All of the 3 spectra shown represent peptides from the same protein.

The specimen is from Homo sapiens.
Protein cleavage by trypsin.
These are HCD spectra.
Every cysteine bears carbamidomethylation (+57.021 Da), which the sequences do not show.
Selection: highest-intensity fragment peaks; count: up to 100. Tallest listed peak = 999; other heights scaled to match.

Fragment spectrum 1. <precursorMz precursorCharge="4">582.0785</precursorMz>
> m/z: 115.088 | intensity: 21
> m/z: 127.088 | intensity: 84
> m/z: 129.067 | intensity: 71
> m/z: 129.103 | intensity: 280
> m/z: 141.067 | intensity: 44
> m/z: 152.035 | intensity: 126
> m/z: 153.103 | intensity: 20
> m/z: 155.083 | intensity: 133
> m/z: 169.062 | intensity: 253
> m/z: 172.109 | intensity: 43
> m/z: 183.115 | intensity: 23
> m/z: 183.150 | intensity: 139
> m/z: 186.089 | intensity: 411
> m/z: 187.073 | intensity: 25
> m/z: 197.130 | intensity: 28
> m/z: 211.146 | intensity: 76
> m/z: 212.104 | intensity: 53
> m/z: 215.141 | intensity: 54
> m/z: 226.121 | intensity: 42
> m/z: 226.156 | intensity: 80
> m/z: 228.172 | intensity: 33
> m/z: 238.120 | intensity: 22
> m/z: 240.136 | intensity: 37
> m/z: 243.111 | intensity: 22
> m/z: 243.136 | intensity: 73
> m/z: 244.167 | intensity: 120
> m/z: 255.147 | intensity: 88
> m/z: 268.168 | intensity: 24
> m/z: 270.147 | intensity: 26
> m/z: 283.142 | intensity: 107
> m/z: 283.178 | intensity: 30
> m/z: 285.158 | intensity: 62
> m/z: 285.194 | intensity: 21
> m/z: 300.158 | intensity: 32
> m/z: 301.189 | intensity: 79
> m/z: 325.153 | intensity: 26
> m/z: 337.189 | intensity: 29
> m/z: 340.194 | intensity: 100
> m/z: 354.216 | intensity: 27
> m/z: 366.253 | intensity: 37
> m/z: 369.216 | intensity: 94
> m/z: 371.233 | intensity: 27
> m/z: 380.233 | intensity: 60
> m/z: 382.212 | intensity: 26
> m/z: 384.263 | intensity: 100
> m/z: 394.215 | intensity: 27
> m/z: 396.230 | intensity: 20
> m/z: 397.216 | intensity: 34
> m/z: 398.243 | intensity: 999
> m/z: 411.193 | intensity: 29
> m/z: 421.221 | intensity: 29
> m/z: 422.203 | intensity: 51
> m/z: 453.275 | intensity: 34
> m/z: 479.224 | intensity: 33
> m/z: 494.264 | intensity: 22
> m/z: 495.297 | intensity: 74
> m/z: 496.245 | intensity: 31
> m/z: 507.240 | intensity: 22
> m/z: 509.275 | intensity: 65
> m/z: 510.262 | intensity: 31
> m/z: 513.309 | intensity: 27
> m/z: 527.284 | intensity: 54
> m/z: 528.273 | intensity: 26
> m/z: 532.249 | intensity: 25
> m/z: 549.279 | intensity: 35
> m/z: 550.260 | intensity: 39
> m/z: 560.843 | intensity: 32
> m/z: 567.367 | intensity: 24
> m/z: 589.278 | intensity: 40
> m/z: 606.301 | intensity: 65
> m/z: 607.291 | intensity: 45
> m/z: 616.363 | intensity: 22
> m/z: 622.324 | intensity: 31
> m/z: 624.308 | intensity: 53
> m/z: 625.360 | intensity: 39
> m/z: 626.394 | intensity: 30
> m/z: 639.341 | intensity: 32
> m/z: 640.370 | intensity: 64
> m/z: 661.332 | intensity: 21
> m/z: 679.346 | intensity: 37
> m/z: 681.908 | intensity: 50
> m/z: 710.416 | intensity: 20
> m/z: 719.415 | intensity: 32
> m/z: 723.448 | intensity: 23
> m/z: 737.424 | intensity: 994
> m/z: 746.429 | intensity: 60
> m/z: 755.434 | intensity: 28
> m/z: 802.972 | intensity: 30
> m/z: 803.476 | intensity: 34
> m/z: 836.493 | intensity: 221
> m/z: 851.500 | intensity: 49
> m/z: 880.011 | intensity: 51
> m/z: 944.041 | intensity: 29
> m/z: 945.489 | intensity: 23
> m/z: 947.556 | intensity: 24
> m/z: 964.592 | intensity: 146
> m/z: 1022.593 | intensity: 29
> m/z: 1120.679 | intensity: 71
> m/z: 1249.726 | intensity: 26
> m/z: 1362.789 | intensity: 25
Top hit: GQVGPGAGPLELEGVKVPLEPGPK
Confidence in the match: confident, 99%
Peak annotations: y2 = 244.17, y3 = 301.19, y4 = 398.24, y5 = 527.28, y6 = 640.37, y7 = 737.42, y7++ = 369.22, y8 = 836.49, y9 = 964.59, y11 = 1120.68, y11++ = 560.84, y12 = 1249.73, y12++ = 625.36, y13++ = 681.91, y14++ = 746.43, y15++ = 802.97, y16++ = 851.50, y17++ = 880.01, y19++ = 944.04, b2 = 186.09, b3 = 285.16, y1-H2O = 129.10, y2-H2O = 226.16, y3-H2O = 283.18, y4-H2O = 380.23, y5-H2O = 509.28, y5-NH3 = 510.26, y7-H2O = 719.42, y9-NH3 = 947.56, y12-H2O++ = 616.36, b2-NH3 = 169.06, b4-NH3 = 325.15, b5-H2O = 421.22, b5-NH3 = 422.20, b6-NH3 = 479.22, b7-H2O = 549.28, b7-NH3 = 550.26, b8-H2O = 606.30, b8-NH3 = 607.29, b11-H2O = 945.49, internal GP-CO = 127.09, internal GA = 129.07, internal GP = 155.08, internal PL-CO = 183.15, internal EG = 187.07, internal VP = 197.13, internal PL = 211.15, internal GPG = 212.10, internal LE-CO = 215.14, internal PGA = 226.12, internal VK = 228.17, internal LE = 243.14, internal GPL = 268.17, internal GPGA = 283.14, internal GVK = 285.19, internal LEG = 300.16, internal QVGP = 382.21, internal GVKV = 384.26, internal PLEL = 453.28, internal PLEPG = 494.26, internal PLELEG = 639.34, y15++ M+1 = 803.48

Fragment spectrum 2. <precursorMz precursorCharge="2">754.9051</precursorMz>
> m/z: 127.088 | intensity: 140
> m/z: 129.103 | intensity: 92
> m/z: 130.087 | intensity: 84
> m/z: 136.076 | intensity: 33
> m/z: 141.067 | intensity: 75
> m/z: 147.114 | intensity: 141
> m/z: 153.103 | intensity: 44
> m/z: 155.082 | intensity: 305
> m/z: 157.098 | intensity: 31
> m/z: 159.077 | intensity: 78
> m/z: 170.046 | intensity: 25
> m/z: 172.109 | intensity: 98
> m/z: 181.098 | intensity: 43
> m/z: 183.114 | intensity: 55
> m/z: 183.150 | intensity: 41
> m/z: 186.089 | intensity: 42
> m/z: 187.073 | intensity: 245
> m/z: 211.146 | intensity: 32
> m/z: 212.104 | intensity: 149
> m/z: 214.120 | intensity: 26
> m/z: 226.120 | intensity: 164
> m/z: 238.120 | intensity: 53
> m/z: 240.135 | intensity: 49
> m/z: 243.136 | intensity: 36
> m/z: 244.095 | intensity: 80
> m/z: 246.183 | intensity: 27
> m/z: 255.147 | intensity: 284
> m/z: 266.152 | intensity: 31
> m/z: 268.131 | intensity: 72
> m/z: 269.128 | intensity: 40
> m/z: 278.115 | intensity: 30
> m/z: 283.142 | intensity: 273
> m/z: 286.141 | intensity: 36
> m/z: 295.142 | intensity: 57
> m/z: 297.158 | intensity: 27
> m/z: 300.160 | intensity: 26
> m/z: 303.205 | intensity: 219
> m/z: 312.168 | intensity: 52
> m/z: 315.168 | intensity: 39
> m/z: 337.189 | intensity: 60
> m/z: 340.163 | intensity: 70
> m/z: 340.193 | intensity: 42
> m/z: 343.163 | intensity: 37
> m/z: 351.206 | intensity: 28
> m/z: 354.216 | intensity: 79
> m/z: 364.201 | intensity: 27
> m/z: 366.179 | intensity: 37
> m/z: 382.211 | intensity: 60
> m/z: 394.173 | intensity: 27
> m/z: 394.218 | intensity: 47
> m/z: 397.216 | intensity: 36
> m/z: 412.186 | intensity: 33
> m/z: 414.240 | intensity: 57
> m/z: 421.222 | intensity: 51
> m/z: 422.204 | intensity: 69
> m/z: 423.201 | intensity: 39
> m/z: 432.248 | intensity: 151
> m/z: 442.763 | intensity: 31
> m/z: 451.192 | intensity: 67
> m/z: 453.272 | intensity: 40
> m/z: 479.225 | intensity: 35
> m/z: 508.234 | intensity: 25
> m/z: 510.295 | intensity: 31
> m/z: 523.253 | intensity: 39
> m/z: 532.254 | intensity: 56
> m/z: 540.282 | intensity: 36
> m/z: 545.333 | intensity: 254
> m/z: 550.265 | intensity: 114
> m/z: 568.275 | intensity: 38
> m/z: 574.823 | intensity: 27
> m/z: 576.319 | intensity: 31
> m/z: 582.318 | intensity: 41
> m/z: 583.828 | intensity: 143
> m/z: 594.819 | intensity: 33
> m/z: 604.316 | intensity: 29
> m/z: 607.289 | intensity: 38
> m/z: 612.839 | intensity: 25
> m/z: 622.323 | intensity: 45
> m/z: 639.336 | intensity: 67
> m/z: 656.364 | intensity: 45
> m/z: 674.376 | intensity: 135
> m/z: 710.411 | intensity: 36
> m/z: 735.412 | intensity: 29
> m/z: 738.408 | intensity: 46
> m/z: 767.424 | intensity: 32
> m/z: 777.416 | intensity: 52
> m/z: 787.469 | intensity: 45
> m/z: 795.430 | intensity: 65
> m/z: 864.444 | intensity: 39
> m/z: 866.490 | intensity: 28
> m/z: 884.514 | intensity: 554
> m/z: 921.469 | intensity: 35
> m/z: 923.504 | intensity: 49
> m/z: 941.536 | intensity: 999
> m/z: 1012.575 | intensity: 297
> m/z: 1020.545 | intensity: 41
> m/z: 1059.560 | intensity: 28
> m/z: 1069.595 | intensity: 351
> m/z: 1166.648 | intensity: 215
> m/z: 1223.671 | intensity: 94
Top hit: GQ[Deamidated]VGPGAGPLELEGVK
Confidence in the match: confident, 99%
Peak annotations: y1 = 147.11, y2 = 246.18, y3 = 303.21, y4 = 432.25, y5 = 545.33, y6 = 674.38, y8 = 884.51, y8++ = 442.76, y9 = 941.54, y10 = 1012.58, y11 = 1069.60, y12 = 1166.65, y12++ = 583.83, y13 = 1223.67, b2 = 187.07, b3 = 286.14, b4 = 343.16, b7 = 568.28, y1-H2O = 129.10, y1-NH3 = 130.09, y4-H2O = 414.24, y6-H2O = 656.36, y12-H2O++ = 574.82, b2-NH3 = 170.05, b3-H2O = 268.13, b5-H2O = 422.20, b6-H2O = 479.23, b7-H2O = 550.27, b8-H2O = 607.29, b12-H2O = 1059.56, a2 = 159.08, a4 = 315.17, a7 = 540.28, internal GP-CO = 127.09, internal GP = 155.08, internal VG = 157.10, internal PL-CO = 183.15, internal GAG = 186.09, internal PL = 211.15, internal GPG = 212.10, internal PGA = 226.12, internal LE = 243.14, internal GPGA = 283.14, internal LEG = 300.16, internal PLEL = 453.27, internal PLELE = 582.32, internal PLELEG = 639.34

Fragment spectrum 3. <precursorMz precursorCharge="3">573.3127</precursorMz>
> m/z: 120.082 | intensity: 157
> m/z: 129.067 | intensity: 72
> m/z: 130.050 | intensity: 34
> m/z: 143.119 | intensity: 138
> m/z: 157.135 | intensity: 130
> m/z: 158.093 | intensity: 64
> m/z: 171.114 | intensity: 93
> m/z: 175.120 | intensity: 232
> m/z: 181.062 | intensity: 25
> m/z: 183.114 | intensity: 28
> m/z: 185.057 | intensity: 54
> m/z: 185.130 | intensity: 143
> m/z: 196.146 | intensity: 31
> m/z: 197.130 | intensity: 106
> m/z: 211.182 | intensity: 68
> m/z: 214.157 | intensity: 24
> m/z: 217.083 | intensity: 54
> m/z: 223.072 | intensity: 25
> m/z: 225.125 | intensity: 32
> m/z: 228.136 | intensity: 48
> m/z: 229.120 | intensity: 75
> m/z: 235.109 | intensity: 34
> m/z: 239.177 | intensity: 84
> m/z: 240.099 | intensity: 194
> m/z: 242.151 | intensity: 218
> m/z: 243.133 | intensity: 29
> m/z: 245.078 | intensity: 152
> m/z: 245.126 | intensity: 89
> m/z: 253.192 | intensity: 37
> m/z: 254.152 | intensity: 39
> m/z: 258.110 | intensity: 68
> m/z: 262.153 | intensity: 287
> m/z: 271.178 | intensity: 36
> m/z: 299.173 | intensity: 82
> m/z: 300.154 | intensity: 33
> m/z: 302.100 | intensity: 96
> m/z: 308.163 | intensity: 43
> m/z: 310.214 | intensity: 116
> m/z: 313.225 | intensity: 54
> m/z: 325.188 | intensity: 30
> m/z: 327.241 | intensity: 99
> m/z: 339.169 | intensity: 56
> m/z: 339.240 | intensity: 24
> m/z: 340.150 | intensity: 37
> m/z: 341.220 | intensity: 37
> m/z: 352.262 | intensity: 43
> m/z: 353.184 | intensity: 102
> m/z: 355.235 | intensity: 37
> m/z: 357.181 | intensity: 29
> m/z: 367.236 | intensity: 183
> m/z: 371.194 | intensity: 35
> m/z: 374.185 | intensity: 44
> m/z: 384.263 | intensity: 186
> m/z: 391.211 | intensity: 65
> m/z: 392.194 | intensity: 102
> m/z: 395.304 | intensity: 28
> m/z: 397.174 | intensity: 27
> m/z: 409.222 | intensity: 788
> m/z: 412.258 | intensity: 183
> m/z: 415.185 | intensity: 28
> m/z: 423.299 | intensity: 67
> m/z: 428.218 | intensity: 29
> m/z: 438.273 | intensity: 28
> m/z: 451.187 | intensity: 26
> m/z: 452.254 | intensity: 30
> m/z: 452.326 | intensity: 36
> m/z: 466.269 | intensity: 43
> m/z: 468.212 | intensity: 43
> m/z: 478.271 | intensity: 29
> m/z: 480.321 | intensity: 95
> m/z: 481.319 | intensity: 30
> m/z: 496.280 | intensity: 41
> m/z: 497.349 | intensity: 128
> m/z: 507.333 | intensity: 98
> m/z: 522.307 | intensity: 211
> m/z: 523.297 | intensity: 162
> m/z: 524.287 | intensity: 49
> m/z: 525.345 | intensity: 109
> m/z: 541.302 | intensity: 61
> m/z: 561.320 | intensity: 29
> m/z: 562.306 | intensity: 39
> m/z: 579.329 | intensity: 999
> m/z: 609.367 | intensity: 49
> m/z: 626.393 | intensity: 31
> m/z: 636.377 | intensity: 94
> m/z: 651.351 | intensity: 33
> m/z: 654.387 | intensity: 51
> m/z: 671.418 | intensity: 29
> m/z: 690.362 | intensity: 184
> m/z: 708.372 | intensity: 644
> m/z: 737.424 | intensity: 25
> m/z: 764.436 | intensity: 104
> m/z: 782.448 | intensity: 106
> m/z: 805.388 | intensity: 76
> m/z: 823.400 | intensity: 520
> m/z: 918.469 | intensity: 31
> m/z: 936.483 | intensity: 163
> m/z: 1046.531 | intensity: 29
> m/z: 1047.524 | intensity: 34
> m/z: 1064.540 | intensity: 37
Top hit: LAGLGLQ[Deamidated]QLDEGLFSR
Confidence in the match: confident, 99%
Peak annotations: y1 = 175.12, y2 = 262.15, y3 = 409.22, y4 = 522.31, y5 = 579.33, y6 = 708.37, y7 = 823.40, y8 = 936.48, y9 = 1064.54, b2 = 185.13, b3 = 242.15, b4 = 355.24, b5 = 412.26, b6 = 525.35, b7 = 654.39, b8 = 782.45, y1-NH3 = 158.09, y2-NH3 = 245.13, y3-H2O = 391.21, y3-NH3 = 392.19, y5-H2O = 561.32, y5-NH3 = 562.31, y6-H2O = 690.36, y7-H2O = 805.39, y8-H2O = 918.47, y9-H2O = 1046.53, y9-NH3 = 1047.52, b6-H2O = 507.33, b7-H2O = 636.38, b8-H2O = 764.44, a2 = 157.14, a3 = 214.16, a4 = 327.24, a5 = 384.26, a6 = 497.35, a7 = 626.39, internal AG = 129.07, internal GL-CO = 143.12, internal GL = 171.11, internal DE-CO = 217.08, internal GLG = 228.14, internal LD = 229.12, internal FS = 235.11, internal DE = 245.08, internal Q[Deamidated]Q = 258.11, internal AGLG = 299.17, internal DEG = 302.10, internal GLGL = 341.22, internal QLD = 357.18, internal LQ[Deamidated]Q = 371.19, internal LDEG = 415.19, internal GLQ[Deamidated]Q = 428.22, imm(F) = 120.08

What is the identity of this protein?
Vasorin (VASN, Q6EMK4).

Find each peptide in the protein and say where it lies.
LAGLGLQQLDEGLFSR (199-214), GQVGPGAGPLELEGVK (613-628), GQVGPGAGPLELEGVKVPLEPGPK (613-636).

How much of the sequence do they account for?
Coverage = 40/673 residues = 6%.